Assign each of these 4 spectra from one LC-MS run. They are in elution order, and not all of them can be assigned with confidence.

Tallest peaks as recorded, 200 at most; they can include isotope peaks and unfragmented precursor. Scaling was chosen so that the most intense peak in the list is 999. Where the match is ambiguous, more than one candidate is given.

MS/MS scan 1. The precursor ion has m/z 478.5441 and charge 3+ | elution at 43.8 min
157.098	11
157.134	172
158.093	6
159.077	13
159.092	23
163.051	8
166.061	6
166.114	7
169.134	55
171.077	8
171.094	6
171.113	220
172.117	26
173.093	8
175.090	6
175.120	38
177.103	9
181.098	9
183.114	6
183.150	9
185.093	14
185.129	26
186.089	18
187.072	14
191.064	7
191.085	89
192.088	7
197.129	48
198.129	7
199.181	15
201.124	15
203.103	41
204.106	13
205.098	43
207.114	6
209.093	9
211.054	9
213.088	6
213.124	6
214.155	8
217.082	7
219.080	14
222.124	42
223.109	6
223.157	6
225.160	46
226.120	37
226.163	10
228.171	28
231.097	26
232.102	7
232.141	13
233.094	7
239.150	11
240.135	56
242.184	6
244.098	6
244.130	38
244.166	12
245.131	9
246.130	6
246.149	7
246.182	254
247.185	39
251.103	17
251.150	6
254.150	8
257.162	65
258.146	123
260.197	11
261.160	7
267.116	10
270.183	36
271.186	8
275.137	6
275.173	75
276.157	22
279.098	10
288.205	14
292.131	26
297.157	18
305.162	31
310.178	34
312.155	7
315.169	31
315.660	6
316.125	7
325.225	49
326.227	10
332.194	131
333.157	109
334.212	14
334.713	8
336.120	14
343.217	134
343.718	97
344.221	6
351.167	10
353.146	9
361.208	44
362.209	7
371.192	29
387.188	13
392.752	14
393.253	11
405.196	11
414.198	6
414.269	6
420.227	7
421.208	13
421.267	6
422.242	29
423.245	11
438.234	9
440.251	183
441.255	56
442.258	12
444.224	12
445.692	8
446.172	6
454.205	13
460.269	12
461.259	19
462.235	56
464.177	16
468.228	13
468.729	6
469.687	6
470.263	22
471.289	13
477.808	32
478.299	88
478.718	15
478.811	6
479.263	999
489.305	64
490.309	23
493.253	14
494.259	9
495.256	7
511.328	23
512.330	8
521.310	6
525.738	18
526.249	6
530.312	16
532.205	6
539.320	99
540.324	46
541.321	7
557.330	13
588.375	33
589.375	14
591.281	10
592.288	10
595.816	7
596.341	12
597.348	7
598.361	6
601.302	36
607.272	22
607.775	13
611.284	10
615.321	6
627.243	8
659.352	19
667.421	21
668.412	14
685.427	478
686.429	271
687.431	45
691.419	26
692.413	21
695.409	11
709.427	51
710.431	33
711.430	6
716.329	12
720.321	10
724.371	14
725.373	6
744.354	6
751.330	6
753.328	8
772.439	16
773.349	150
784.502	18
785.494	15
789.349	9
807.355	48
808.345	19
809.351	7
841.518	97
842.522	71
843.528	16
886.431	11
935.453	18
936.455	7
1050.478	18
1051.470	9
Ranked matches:
* SMYDKSEWEEK isolated at M+2 90%
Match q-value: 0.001
Neutral mass: 1432.610 Da (M+2 peak)
Explained peaks: 159.092 -> imm. W, 191.085 -> a2, 192.088 -> a2 M+1, 203.103 -> y3^2, 219.080 -> b2, 258.146 -> y2-H2O, 276.157 -> y2, 387.188 -> y3-H2O, 405.196 -> y3, 468.228 -> y7^2, 468.729 -> y7^2 M+1, 525.738 -> y8^2, 591.281 -> y4, 592.288 -> y4 M+1, 607.272 -> y9^2, 607.775 -> y9^2 M+1, 720.321 -> y5, 789.349 -> y6-H2O, 807.355 -> y6, 935.453 -> y7, 936.455 -> y7 M+1, 1050.478 -> y8

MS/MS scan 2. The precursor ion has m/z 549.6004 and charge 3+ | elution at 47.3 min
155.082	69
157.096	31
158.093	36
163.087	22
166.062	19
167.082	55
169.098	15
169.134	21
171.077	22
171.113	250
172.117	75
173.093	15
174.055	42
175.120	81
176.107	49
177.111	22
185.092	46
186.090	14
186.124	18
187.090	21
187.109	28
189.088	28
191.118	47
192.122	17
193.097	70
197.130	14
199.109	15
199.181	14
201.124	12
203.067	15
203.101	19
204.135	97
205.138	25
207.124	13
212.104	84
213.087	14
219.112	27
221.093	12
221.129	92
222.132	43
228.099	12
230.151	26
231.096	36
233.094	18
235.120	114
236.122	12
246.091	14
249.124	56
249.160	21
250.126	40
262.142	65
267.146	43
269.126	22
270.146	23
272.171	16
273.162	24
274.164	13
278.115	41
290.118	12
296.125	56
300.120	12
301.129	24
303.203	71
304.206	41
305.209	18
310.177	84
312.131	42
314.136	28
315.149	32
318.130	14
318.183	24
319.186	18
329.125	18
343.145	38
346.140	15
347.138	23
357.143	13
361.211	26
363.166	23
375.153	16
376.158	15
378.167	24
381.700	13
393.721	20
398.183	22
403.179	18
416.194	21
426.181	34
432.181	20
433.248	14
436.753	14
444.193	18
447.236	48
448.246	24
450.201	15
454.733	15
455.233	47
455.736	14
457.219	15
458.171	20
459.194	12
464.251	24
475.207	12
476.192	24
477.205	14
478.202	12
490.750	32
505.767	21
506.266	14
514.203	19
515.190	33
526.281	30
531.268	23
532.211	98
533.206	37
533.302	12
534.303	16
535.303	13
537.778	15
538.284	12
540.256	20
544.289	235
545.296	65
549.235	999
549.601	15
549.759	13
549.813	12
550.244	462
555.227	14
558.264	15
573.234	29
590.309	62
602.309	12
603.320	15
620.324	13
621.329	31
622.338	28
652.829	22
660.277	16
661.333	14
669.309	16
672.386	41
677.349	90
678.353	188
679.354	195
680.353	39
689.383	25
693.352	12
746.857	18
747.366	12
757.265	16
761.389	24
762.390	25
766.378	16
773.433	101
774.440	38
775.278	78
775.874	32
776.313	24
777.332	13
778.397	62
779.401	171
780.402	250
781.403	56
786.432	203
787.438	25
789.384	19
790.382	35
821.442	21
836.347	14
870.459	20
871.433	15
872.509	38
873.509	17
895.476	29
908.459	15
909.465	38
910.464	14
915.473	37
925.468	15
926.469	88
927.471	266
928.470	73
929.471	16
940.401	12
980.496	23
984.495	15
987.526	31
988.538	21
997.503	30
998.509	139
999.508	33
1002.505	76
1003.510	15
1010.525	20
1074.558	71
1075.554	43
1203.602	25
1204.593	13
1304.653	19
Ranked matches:
* PGGMTESDVTKPHYK 99%
Error: +1.4 ppm
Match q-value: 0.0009
Neutral mass: 1645.779 Da
Explained peaks: 155.082 -> b2, 212.104 -> b3, 310.177 -> y2, 315.149 -> a4, 343.145 -> b4, 416.194 -> a5, 426.181 -> b5-H2O, 436.753 -> y7^2, 444.193 -> b5, 447.236 -> y3, 526.281 -> y4-H2O, 537.778 -> y9^2, 538.284 -> y9^2 M+1, 544.289 -> y4, 545.296 -> y4 M+1, 549.601 -> precursor^3, 555.227 -> b6-H2O, 573.234 -> b6, 602.309 -> y10^2, 652.829 -> y11^2, 669.309 -> b13^2, 672.386 -> y5, 746.857 -> y13^2, 773.433 -> y6, 774.440 -> y6 M+1, 872.509 -> y7, 873.509 -> y7 M+1, 987.526 -> y8, 988.538 -> y8 M+1, 1074.558 -> y9, 1075.554 -> y9 M+1, 1203.602 -> y10, 1304.653 -> y11

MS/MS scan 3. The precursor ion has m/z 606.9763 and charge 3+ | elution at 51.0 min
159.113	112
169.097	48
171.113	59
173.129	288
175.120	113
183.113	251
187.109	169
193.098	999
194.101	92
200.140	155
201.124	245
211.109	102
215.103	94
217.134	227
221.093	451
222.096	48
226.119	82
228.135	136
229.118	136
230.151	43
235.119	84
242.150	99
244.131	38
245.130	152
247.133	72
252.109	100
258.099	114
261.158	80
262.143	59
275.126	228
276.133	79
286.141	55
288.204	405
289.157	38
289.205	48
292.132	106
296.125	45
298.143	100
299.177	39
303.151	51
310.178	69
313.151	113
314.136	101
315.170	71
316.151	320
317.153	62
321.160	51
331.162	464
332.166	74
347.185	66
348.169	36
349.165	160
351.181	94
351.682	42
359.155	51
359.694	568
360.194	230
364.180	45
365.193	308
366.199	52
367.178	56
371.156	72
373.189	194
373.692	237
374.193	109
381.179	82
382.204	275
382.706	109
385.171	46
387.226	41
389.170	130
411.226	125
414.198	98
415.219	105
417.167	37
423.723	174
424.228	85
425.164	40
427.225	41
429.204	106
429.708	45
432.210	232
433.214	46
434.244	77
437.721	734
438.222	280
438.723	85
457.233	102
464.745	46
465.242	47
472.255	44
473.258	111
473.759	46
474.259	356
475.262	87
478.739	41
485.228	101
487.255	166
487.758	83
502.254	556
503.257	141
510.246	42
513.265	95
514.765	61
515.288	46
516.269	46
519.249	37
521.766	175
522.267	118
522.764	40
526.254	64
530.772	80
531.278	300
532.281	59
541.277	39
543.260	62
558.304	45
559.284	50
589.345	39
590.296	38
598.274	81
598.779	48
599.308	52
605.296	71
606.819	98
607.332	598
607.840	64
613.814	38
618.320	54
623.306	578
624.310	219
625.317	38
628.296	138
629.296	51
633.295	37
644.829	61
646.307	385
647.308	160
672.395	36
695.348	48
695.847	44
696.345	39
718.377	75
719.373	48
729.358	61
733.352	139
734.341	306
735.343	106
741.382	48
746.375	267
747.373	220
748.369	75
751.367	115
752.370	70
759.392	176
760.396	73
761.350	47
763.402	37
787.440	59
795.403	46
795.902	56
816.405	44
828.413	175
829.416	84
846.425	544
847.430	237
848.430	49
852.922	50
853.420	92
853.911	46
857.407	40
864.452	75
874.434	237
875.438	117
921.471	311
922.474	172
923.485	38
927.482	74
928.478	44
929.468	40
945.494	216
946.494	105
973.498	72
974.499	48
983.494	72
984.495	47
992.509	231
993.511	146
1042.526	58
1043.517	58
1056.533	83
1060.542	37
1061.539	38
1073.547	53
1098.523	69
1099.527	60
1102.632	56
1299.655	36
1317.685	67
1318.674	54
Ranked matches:
* IDSLYKDHVETNDLR isolated at M+1 85%
* something else 15%
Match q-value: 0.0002
Neutral mass: 1817.907 Da (M+1 peak)
Explained peaks: 175.120 -> y1, 201.124 -> a2, 211.109 -> b2-H2O, 229.118 -> b2, 288.204 -> y2, 289.205 -> y2 M+1, 298.143 -> b3-H2O, 316.151 -> b3, 317.153 -> b3 M+1, 411.226 -> b4-H2O, 423.723 -> y7^2, 424.228 -> y7^2 M+1, 605.296 -> y10-NH3^2, 613.814 -> y10^2, 618.320 -> y5, 695.348 -> y11^2, 695.847 -> y11^2 M+1, 696.345 -> y11^2 M+2, 729.358 -> y6-H2O, 795.403 -> y13^2, 795.902 -> y13^2 M+1, 852.922 -> y14^2, 853.420 -> y14^2 M+1, 983.494 -> y8, 984.495 -> y8 M+1, 1098.523 -> y9, 1099.527 -> y9 M+1

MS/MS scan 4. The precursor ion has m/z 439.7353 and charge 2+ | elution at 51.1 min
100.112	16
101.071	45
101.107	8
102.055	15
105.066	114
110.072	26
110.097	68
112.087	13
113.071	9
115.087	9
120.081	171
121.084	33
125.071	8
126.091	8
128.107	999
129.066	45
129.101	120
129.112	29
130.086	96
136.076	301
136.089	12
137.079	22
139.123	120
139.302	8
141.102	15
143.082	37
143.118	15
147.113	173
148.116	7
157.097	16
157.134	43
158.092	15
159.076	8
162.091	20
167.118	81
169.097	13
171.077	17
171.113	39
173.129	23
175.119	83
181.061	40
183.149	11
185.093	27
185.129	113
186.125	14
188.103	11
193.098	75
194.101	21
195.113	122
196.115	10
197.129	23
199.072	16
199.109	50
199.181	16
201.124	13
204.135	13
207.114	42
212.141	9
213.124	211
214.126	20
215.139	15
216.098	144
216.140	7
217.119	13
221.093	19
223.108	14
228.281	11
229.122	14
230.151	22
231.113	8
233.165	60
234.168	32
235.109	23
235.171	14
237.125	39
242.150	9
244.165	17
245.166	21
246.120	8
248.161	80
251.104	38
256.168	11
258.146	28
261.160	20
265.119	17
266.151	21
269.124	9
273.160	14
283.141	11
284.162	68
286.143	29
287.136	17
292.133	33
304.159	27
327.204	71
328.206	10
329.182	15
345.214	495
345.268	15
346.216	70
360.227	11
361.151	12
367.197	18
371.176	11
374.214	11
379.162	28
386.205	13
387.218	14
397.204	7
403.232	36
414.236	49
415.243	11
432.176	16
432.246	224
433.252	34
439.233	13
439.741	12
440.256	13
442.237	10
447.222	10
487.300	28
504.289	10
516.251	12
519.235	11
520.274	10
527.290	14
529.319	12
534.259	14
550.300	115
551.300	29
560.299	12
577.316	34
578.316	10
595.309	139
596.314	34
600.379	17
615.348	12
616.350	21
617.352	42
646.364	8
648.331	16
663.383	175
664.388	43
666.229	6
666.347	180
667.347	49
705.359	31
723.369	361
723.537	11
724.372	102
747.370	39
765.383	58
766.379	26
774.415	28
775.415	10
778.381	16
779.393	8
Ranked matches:
* [+42.0106]-LGAYSPTK 80%
* something else 20%
Neutral mass: 877.456 Da
Explained peaks: 101.071 -> internal GA-CO, 101.107 -> imm. K, 128.107 -> a1, 129.066 -> internal GA, 129.101 -> y1-H2O, 129.112 -> a1 M+1, 130.086 -> y1-NH3, 136.076 -> imm. Y, 137.079 -> imm. Y M+1, 147.113 -> y1, 148.116 -> y1 M+1, 157.097 -> internal SP-CO, 171.113 -> internal PT-CO, 185.093 -> internal SP, 185.129 -> a2, 195.113 -> b2-H2O, 196.115 -> b2-H2O M+1, 199.109 -> internal PT, 207.114 -> internal AY-CO, 213.124 -> b2, 214.126 -> b2 M+1, 223.108 -> internal YS-CO, 230.151 -> y2-H2O, 235.109 -> internal AY, 248.161 -> y2, 251.104 -> internal YS, 256.168 -> a3, 266.151 -> b3-H2O, 284.162 -> b3, 286.143 -> internal SPT, 292.133 -> internal GAY, 327.204 -> y3-H2O, 328.206 -> y3-H2O M+1, 345.214 -> y3, 346.216 -> y3 M+1, 379.162 -> internal GAYS, 414.236 -> y4-H2O, 415.243 -> y4-H2O M+1, 432.246 -> y4, 433.252 -> y4 M+1, 447.222 -> b4, 516.251 -> b5-H2O, 534.259 -> b5, 595.309 -> y5, 596.314 -> y5 M+1, 648.331 -> y6-H2O, 666.347 -> y6, 667.347 -> y6 M+1, 705.359 -> y7-H2O, 723.369 -> y7, 724.372 -> y7 M+1

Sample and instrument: Sample origin: Bombyx mori. Experimental condition: material: whole animal; time: pupa, day 3 post-pupation; stage: pupa. The peptides result from digestion with trypsin. Mass spectrometer: Orbitrap Exploris 480. Fragmentation method: HCD.